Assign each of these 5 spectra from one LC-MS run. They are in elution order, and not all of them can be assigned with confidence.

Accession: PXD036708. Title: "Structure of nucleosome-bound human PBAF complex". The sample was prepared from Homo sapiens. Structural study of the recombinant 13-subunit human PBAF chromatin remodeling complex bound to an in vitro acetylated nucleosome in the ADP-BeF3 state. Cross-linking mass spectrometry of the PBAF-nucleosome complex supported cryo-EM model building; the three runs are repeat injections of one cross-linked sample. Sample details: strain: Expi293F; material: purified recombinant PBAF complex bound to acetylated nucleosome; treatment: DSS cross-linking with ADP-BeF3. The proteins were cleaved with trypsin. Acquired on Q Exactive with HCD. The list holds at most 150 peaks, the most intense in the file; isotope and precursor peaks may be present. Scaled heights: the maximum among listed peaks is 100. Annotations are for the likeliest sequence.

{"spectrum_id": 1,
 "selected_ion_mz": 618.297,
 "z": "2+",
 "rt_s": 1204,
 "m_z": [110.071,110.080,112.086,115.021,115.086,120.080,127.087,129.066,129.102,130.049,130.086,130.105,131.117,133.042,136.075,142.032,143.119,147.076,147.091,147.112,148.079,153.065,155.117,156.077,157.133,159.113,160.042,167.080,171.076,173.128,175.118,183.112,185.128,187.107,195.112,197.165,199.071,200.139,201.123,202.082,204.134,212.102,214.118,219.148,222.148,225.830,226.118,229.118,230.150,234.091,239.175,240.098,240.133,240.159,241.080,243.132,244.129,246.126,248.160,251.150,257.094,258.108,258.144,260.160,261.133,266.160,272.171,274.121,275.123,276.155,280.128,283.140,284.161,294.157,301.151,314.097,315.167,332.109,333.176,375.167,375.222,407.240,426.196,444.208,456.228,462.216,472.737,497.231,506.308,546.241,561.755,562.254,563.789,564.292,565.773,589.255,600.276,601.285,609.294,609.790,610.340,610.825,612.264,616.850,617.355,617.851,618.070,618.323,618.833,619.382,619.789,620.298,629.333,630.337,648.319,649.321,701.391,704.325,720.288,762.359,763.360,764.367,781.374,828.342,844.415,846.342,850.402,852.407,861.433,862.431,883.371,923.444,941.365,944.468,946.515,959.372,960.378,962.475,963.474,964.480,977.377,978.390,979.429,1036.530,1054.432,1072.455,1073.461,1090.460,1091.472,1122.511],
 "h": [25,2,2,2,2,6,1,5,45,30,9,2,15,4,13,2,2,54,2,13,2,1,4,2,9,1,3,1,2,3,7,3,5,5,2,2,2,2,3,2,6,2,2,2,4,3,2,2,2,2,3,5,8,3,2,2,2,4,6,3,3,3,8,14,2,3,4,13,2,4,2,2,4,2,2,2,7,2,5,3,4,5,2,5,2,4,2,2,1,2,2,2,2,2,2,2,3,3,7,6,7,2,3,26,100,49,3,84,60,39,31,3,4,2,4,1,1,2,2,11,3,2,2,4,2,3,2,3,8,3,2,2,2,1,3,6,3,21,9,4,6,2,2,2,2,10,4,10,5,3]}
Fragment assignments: 147.11: y1; 276.16: y2; 462.22: y3; 648.32: y5; 762.36: y6; 861.43: y7; 962.48: y8; 1122.51: y9; 561.76: y9++; 274.12: b2; 375.17: b3; 129.10: y1-H2O; 130.09: y1-NH3; 258.14: y2-H2O; 444.21: y3-H2O; 844.42: y7-NH3; 944.47: y8-H2O; 472.74: y8-H2O++; 456.23: b4-H2O; 1072.46: b9-NH3; 246.13: a2; 609.29: precursor-H2O++; 283.14: internal-VNS-H2O; 301.15: internal-VNS; 315.17: internal-TVN; 133.04: C(cam) immonium; 130.11: y1-H2O isotope; 275.12: b2 isotope; 562.25: y9++ isotope; 609.79: precursor-H2O++ isotope; 649.32: y5 isotope; 763.36: y6 isotope; 764.37: y6 2nd isotope; 862.43: y7 isotope; 963.47: y8 isotope; 964.48: y8 2nd isotope; 1073.46: b9-NH3 isotope
Best match: LC[Carbamidomethyl]TVNSVE[Carbamidomethyl]EK
ID confidence: uncertain
Other contenders: LC[Carbamidomethyl]TVNSVEE[Carbamidomethyl]K - outside chance
The site of the modification is ambiguous.

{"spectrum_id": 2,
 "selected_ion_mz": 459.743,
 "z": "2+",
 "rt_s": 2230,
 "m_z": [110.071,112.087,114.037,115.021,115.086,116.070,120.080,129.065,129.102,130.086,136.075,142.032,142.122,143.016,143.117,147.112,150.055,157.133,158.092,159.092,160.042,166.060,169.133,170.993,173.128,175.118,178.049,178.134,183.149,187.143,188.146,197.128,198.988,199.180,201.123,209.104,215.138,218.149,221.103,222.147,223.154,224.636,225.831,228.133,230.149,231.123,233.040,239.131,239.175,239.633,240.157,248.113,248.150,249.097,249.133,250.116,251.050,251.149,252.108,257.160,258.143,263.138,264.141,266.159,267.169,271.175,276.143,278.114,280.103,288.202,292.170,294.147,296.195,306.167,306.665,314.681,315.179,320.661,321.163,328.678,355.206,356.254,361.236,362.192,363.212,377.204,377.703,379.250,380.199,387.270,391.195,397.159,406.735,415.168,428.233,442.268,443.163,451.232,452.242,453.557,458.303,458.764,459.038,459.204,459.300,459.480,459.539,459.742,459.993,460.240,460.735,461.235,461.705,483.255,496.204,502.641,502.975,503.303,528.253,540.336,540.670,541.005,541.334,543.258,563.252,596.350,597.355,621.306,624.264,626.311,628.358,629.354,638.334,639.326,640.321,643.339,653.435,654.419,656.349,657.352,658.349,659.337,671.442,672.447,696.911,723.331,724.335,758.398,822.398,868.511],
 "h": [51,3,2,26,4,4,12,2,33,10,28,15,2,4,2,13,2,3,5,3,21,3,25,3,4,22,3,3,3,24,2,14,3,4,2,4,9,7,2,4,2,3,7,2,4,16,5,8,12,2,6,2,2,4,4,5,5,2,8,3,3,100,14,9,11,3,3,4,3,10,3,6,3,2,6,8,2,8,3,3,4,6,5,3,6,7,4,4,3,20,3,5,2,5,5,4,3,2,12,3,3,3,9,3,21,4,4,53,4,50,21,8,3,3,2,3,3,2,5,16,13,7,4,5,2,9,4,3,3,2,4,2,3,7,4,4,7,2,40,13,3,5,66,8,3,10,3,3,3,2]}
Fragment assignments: 263.14: y2; 266.16: b2; 380.20: b3; 543.26: b4; 656.35: b5; 328.68: b5++; 377.20: b6++; 248.15: b2-H2O; 249.13: b2-NH3; 362.19: b3-H2O; 638.33: b5-H2O; 639.33: b5-NH3; 628.36: a5; 451.23: precursor-NH3++; 459.74: precursor++; 391.20: internal-NYL; 415.17: internal-HNY; 528.25: internal-HNYL; 110.07: H immonium; 120.08: F immonium; 136.08: Y immonium; 264.14: y2 isotope; 377.70: b6++ isotope; 460.24: precursor++ isotope; 657.35: b5 isotope
Best match: KHNYLPF
ID confidence: probable
Mods: none
Formula: C45H63N11O10
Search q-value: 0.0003
Species: Homo sapiens

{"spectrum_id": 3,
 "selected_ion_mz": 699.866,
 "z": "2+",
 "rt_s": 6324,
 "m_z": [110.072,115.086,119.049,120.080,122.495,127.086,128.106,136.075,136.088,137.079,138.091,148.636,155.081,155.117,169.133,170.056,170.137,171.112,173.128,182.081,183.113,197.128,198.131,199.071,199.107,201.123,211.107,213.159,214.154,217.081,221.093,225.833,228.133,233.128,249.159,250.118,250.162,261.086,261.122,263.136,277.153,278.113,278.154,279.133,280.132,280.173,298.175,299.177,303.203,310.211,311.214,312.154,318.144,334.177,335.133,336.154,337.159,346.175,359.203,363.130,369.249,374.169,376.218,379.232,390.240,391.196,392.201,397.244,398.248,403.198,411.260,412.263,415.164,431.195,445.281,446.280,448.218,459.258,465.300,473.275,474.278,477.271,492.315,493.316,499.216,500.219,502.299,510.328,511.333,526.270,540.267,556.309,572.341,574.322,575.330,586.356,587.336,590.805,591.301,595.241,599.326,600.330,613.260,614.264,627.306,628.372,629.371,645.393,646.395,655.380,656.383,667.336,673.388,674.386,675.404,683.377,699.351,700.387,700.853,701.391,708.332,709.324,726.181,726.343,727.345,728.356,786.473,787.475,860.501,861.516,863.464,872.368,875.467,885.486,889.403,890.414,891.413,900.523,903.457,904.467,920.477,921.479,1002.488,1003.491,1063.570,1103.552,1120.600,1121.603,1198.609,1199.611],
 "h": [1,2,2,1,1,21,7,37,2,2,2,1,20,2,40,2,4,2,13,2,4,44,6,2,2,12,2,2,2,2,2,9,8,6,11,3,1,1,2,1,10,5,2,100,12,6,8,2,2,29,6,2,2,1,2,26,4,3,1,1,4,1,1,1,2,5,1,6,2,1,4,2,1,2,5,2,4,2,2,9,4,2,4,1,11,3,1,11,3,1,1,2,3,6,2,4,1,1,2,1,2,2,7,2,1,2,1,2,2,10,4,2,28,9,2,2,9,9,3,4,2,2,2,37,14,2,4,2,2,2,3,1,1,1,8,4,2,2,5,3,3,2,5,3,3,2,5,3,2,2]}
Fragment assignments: 182.08: y1; 279.13: y2; 336.15: y3; 499.22: y4; 613.26: y5; 726.34: y6; 889.40: y7; 1002.49: y8; 1198.61: y10; 201.12: b2; 298.18: b3; 397.24: b4; 510.33: b5; 673.39: b6; 786.47: b7; 900.52: b8; 1063.57: b9; 1120.60: b10; 261.12: y2-H2O; 318.14: y3-H2O; 709.32: y6-NH3; 183.11: b2-H2O; 379.23: b4-H2O; 492.32: b5-H2O; 655.38: b6-H2O; 173.13: a2; 369.25: a4; 645.39: a6; 127.09: internal-GP-CO; 155.08: internal-GP; 169.13: internal-PV-CO; 171.11: internal-TP-CO; 197.13: internal-PV; 199.11: internal-TP; 213.16: internal-VL; 221.09: internal-YG; 228.13: internal-LN; 249.16: internal-LY-CO; 250.12: internal-NY-CO; 277.15: internal-LY; 278.11: internal-NY; 310.21: internal-PVL; 335.13: internal-NYG; 390.24: internal-LYL; 391.20: internal-YLN; 411.26: internal-TPVL; 448.22: internal-LNYG; 473.28: internal-PVLY; 586.36: internal-PVLYL; 136.08: Y immonium; 137.08: Y immonium isotope; 170.14: internal-PV-CO isotope; 198.13: internal-PV isotope; 250.16: internal-LY-CO isotope; 278.15: internal-LY isotope; 299.18: b3 isotope; 311.21: internal-PVL isotope; 337.16: y3 isotope; 392.20: internal-YLN isotope; 398.25: b4 isotope; 412.26: internal-TPVL isotope; 474.28: internal-PVLY isotope; 493.32: b5-H2O isotope; 500.22: y4 isotope; 511.33: b5 isotope; 614.26: y5 isotope; 646.40: a6 isotope; 656.38: b6-H2O isotope; 674.39: b6 isotope; 727.35: y6 isotope; 787.48: b7 isotope; 890.41: y7 isotope; 891.41: y7 2nd isotope; 1003.49: y8 isotope; 1121.60: b10 isotope; 1199.61: y10 isotope
Best match: VTPVLYLNYGPY
ID confidence: secure
Mods: none
Formula: C69H99N13O18
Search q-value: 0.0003
Species: Homo sapiens

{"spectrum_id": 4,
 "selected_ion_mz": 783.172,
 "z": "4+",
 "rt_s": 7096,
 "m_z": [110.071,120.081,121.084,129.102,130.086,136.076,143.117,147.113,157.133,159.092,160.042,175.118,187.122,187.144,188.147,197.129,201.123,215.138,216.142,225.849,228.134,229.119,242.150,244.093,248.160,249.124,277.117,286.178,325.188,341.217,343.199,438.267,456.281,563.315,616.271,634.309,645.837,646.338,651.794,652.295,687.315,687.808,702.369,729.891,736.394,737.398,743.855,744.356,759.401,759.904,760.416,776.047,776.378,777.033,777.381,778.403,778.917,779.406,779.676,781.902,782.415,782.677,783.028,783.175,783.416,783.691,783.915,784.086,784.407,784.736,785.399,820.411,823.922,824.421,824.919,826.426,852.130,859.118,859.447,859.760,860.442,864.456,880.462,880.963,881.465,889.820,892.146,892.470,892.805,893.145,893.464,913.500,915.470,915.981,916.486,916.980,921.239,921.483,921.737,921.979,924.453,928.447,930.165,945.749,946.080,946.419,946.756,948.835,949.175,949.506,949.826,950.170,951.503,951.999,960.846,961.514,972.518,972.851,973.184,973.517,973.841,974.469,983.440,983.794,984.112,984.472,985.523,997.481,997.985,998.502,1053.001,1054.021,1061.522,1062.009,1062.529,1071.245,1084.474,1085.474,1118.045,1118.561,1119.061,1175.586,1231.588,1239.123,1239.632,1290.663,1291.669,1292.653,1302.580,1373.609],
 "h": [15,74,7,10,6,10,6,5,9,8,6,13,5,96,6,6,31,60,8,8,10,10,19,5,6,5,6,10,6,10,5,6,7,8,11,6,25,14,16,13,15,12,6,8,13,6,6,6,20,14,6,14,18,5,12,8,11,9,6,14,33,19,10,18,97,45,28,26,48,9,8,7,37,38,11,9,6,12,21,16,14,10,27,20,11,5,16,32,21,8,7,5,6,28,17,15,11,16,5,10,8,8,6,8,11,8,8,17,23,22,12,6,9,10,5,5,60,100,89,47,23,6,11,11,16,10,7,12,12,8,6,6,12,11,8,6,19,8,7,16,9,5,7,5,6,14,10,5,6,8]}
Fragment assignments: 147.11: y1; 248.16: y2; 563.32: y5; 778.40: y7; 702.37: y12++; 997.48: y17++; 1061.52: y18++; 1118.05: y19++; 859.12: y22+++; 892.15: y23+++; 948.84: y25+++; 972.52: y26+++; 215.14: b2; 286.18: b3; 343.20: b4; 456.28: b5; 961.51: b26+++; 129.10: y1-H2O; 130.09: y1-NH3; 1053.00: y18-NH3++; 197.13: b2-H2O; 325.19: b4-H2O; 438.27: b5-H2O; 187.14: a2; 778.92: precursor-NH3++++; 783.18: precursor++++; 242.15: internal-LAG; 341.22: internal-VQL; 110.07: H immonium; 120.08: F immonium; 121.08: F immonium isotope; 188.15: a2 isotope; 216.14: b2 isotope; 859.45: y22+++ isotope; 949.18: y25+++ isotope; 949.51: y25+++ 2nd isotope; 972.85: y26+++ isotope; 973.18: y26+++ 2nd isotope; 973.52: y26+++ 3rd isotope; 997.99: y17++ isotope
Best match: TLAGLVVQLLQFQEDAFGK[Carbamidomethyl]HVTNPAFTK
ID confidence: uncertain
Other contenders: TLAGLVVQLLQFQEDAFGKH[Carbamidomethyl]VTNPAFTK - outside chance
The site of the modification is ambiguous.

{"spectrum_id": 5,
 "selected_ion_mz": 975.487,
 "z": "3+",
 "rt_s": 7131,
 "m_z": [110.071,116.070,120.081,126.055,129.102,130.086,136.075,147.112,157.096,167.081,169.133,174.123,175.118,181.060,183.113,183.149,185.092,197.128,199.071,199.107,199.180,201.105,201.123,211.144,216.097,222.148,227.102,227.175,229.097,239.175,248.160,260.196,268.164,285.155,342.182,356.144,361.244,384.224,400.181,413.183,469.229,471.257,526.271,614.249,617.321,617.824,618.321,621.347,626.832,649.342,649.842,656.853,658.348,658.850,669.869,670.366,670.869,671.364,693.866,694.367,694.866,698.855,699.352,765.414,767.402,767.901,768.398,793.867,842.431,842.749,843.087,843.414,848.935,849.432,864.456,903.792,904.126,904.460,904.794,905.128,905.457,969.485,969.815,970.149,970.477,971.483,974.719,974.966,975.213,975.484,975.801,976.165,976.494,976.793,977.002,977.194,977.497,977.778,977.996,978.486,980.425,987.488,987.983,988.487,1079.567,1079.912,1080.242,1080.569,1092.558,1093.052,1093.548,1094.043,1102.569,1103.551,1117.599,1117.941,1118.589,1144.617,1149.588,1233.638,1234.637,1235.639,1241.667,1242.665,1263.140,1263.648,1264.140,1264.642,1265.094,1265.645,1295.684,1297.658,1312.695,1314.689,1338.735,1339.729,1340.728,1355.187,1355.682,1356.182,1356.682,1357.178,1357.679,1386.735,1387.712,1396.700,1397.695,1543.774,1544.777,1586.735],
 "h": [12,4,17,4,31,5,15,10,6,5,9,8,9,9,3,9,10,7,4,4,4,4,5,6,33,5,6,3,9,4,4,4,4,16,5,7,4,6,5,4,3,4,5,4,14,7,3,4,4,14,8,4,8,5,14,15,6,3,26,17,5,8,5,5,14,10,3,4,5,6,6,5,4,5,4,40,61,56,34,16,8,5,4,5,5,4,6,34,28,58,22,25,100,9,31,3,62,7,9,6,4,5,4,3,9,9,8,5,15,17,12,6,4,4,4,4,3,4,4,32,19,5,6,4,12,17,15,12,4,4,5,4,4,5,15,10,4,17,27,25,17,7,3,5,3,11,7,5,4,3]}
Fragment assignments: 147.11: y1; 260.20: y2; 1144.62: y10; 1241.67: y11; 621.35: y11++; 1338.74: y12; 669.87: y12++; 987.49: y18++; 1092.56: y20++; 1263.14: y23++; 1355.19: y25++; 903.79: y25+++; 216.10: b2; 400.18: b4; 1586.74: b15; 129.10: y1-H2O; 130.09: y1-NH3; 978.49: y18-H2O++; 1297.66: y24-H2O++; 199.07: b2-NH3; 285.16: a3; 969.49: precursor-H2O+++; 975.48: precursor+++; 268.16: internal-PVA; 342.18: internal-PML; 413.18: internal-PSPM; 526.27: internal-PSPML; 670.37: y12++ isotope; 670.87: y12++ 2nd isotope; 904.13: y25+++ isotope; 904.46: y25+++ 2nd isotope; 904.79: y25+++ 3rd isotope; 969.82: precursor-H2O+++ isotope; 970.15: precursor-H2O+++ 2nd isotope; 970.48: precursor-H2O+++ 3rd isotope; 987.98: y18++ isotope; 988.49: y18++ 2nd isotope; 1093.05: y20++ isotope; 1093.55: y20++ 2nd isotope; 1094.04: y20++ 3rd isotope; 1242.67: y11 isotope; 1263.65: y23++ isotope; 1264.14: y23++ 2nd isotope; 1264.64: y23++ 3rd isotope; 1339.73: y12 isotope; 1340.73: y12 2nd isotope; 1355.68: y25++ isotope; 1356.18: y25++ 2nd isotope; 1356.68: y25++ 3rd isotope
Best match: SQPSPMLPLPVAEGC[Carbamidomethyl]PPPALTEEMLLK + a sodium ion in place of a proton (+21.982 Da) (site open)
ID confidence: uncertain